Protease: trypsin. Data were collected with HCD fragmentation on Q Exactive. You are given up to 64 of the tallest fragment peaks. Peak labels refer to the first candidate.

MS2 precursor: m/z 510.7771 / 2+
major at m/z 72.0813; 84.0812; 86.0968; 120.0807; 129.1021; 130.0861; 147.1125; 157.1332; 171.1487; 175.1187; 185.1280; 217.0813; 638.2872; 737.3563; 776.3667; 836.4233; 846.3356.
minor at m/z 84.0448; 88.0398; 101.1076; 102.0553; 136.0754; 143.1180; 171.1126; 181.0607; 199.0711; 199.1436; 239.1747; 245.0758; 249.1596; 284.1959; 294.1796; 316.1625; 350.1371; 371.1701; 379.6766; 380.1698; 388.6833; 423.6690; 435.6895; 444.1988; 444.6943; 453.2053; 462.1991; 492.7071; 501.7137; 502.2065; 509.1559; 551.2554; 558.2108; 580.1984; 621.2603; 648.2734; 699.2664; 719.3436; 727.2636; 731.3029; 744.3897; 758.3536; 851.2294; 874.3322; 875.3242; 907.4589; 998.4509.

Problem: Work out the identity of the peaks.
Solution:
| m/z | ion |
|---|---|
| 175.12 | y1 |
| 551.26 | y4 |
| 638.29 | y5 |
| 737.36 | y6 |
| 836.42 | y7 |
| 907.46 | y8 |
| 185.13 | b2 |
| 284.20 | b3 |
| 621.26 | y5-NH3 |
| 719.34 | y6-H2O |
| 157.13 | a2 |
| 143.12 | internal AV-CO |
| 171.11 | internal AV |
| 171.15 | internal VV-CO |
| 199.14 | internal VV |
| 72.08 | Imm-V |
| 86.10 | Imm-L/I |
| 88.04 | Imm-D |
| 120.08 | Imm-F |

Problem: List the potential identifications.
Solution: LAVVSNFDR (confidence 99%)

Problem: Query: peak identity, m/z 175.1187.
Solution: What appears at m/z 175.1187 is y1, namely the last residue (R), charge 1+.